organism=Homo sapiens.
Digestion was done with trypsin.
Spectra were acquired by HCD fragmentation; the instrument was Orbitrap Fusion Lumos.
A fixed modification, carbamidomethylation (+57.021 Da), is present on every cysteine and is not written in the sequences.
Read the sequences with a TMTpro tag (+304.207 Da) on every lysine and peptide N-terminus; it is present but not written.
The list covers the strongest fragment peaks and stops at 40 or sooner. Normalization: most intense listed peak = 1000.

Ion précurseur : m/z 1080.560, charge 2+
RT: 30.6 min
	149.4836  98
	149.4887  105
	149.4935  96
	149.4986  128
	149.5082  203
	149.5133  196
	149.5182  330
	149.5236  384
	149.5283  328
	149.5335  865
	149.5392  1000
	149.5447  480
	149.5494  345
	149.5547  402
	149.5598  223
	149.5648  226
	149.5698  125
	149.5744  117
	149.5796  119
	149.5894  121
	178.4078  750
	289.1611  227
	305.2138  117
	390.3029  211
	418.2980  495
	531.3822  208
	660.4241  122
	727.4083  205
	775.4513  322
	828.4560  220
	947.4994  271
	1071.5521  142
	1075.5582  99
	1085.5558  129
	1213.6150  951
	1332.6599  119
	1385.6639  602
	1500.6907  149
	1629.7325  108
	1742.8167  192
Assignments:
y2+: 289.1611
y6+: 727.4083
y7+: 828.4560
y10+: 1085.5558
y12+: 1213.6150
y14+: 1385.6639
y15+: 1500.6907
y16+: 1629.7325
y17+: 1742.8167
b1+: 418.2980
b2+: 531.3822
b3+: 660.4241
b4+: 775.4513
b6+: 947.4994
b8+: 1075.5582
b11+: 1332.6599
a1+: 390.3029
p-H2O++: 1071.5521
intact tag: 305.2138
Interpretation: IIEDGDGAGAETPVIENR
How sure: 99%
Modified residues: only the fixed ones
Chemical formula: C85[13C]7H151N23[15N]2O34
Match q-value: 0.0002
Measured neutral mass: 2159.105 Da